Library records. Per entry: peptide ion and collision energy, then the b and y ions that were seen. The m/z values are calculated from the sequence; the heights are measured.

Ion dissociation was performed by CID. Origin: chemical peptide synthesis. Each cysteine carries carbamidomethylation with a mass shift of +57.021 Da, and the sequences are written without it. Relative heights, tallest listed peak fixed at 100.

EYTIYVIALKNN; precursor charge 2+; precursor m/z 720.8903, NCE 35
m=247.104;h=31.0 y2
m=293.113;h=1.0 b2
m=336.706;h=7.0 y6²⁺
m=375.199;h=73.0 y3
m=386.240;h=3.0 y7²⁺
m=394.161;h=3.0 b3
m=488.283;h=47.0 y4
m=507.245;h=10.0 b4
m=559.320;h=71.0 y5
m=574.837;h=3.0 y10²⁺
m=597.842;h=23.0 b10²⁺
m=654.864;h=61.0 b11²⁺
m=656.369;h=9.0 y11²⁺
m=670.308;h=5.0 b5
m=672.404;h=76.0 y6
m=769.377;h=29.0 b6
m=771.472;h=26.0 y7
m=882.461;h=24.0 b7
m=934.536;h=40.0 y8
m=953.498;h=33.0 b8
m=1047.620;h=13.0 y9
m=1066.582;h=100.0 b9
m=1148.667;h=7.0 y10
m=1194.677;h=74.0 b10
m=1308.720;h=24.0 b11

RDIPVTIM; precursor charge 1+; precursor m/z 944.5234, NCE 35
m=272.135;h=20.0 b2
m=364.190;h=3.1 y3
m=385.219;h=24.6 b3
m=482.272;h=3.1 b4
m=560.311;h=18.5 y5
m=581.341;h=13.8 b5
m=673.395;h=9.2 y6
m=682.388;h=46.1 b6
m=795.472;h=100.0 b7

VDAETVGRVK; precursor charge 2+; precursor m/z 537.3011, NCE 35
m=215.103;h=9.5 b2
m=246.181;h=2.7 y2
m=286.140;h=5.4 b3
m=330.214;h=5.4 y6²⁺
m=394.735;h=4.1 y7²⁺
m=402.282;h=2.7 y3
m=415.182;h=8.1 b4
m=430.253;h=100.0 y8²⁺
m=459.304;h=40.6 y4
m=464.248;h=9.5 b9²⁺
m=487.767;h=18.9 y9²⁺
m=516.230;h=8.1 b5
m=558.372;h=20.3 y5
m=615.298;h=2.7 b6
m=659.420;h=39.2 y6
m=672.320;h=1.4 b7
m=788.462;h=9.5 y7
m=828.421;h=5.4 b8
m=859.500;h=9.5 y8
m=927.489;h=24.3 b9

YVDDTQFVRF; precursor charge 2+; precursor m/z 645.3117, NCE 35
m=263.139;h=27.0 b2
m=322.187;h=63.0 y2
m=378.166;h=8.0 b3
m=421.256;h=21.0 y3
m=493.193;h=11.0 b4
m=514.246;h=3.0 y8²⁺
m=562.772;h=65.0 b9²⁺
m=563.780;h=3.0 y9²⁺
m=568.324;h=32.0 y4
m=594.241;h=11.0 b5
m=696.383;h=20.0 y5
m=722.299;h=11.0 b6
m=797.430;h=18.0 y6
m=869.368;h=11.0 b7
m=912.457;h=15.0 y7
m=968.436;h=29.0 b8
m=1027.484;h=100.0 y8
m=1124.537;h=3.0 b9
m=1126.553;h=3.0 y9

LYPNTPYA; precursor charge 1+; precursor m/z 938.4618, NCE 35
m=350.171;h=8.0 y3
m=451.219;h=4.0 y4
m=589.298;h=19.0 b5
m=662.314;h=100.0 y6
m=686.351;h=3.0 b6
m=825.378;h=2.0 y7
m=849.414;h=4.0 b7

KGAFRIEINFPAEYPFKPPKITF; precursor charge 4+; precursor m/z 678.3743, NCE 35
m=267.134;h=9.0 y2
m=268.157;h=1.0 b7³⁺
m=351.713;h=3.0 y6²⁺
m=392.889;h=1.0 b10³⁺
m=401.732;h=2.0 b7²⁺
m=404.229;h=2.0 b4
m=415.760;h=2.0 y7²⁺
m=456.252;h=2.0 y11³⁺
m=458.274;h=1.0 b8²⁺
m=491.933;h=2.0 b13³⁺
m=508.313;h=1.0 y4
m=512.282;h=7.0 y13³⁺
m=515.296;h=7.0 b9²⁺
m=537.821;h=25.0 y9²⁺
m=546.288;h=1.0 b14³⁺
m=560.330;h=2.0 b5
m=561.304;h=2.0 y14³⁺
m=578.638;h=2.0 b15³⁺
m=588.830;h=30.0 b10²⁺
m=599.319;h=3.0 y15³⁺
m=605.366;h=5.0 y5
m=619.353;h=69.0 y10²⁺
m=637.013;h=2.0 y16³⁺
m=637.356;h=13.0 b11²⁺
m=670.360;h=13.0 b17³⁺
m=683.874;h=3.0 y11²⁺
m=702.419;h=43.0 y6
m=719.392;h=2.0 y12²⁺
m=735.061;h=2.0 b19³⁺
m=737.396;h=100.0 b13²⁺
m=767.919;h=39.0 y13²⁺
m=769.756;h=1.0 y19³⁺
m=777.760;h=13.0 b20³⁺
m=802.457;h=5.0 b7
m=815.454;h=40.0 b21³⁺
m=818.928;h=52.0 b14²⁺
m=830.513;h=7.0 y7
m=841.453;h=7.0 y14²⁺
m=842.458;h=6.0 y21³⁺
m=849.137;h=6.0 b22³⁺
m=861.465;h=78.0 y22³⁺
m=867.454;h=2.0 b15²⁺
m=898.475;h=6.0 y15²⁺
m=915.541;h=2.0 b8
m=940.988;h=20.0 b16²⁺
m=955.017;h=2.0 y16²⁺
m=977.582;h=5.0 y8
m=1005.036;h=4.0 b17²⁺
m=1029.584;h=3.0 b9
m=1074.635;h=19.0 y9
m=1076.080;h=13.0 y18²⁺
m=1102.089;h=3.0 b19²⁺
m=1166.136;h=1.0 b20²⁺
m=1176.652;h=7.0 b10
m=1237.698;h=1.0 y10

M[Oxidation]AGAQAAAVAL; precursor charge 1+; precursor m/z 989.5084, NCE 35
m=475.197;h=2.0 b5
m=546.234;h=4.0 b6
m=617.271;h=7.0 b7
m=643.377;h=2.0 y7
m=688.308;h=18.0 b8
m=771.436;h=2.0 y9
m=787.377;h=100.0 b9
m=858.414;h=71.0 b10

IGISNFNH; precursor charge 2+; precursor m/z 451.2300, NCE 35
m=156.077;h=4.0 y1
m=171.113;h=14.0 b2
m=270.120;h=7.0 y2
m=284.197;h=12.0 b3
m=366.177;h=40.0 y6²⁺
m=371.229;h=12.0 b4
m=394.688;h=7.0 y7²⁺
m=417.188;h=12.0 y3
m=485.272;h=3.0 b5
m=531.231;h=24.0 y4
m=618.263;h=100.0 y5
m=731.347;h=32.0 y6
m=746.383;h=2.0 b7
m=788.369;h=44.0 y7

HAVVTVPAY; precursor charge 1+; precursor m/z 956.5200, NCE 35
m=308.172;h=6.0 b3
m=350.171;h=3.0 y3
m=407.240;h=10.0 b4
m=508.288;h=20.0 b5
m=607.356;h=100.0 b6
m=704.409;h=1.0 b7
m=775.446;h=7.0 b8

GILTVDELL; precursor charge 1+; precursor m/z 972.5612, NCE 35
m=484.313;h=5.4 b5
m=588.324;h=1.4 y5
m=599.340;h=6.8 b6
m=689.372;h=6.8 y6
m=728.383;h=32.4 b7
m=802.456;h=9.5 y7
m=841.467;h=100.0 b8
m=915.540;h=2.7 y8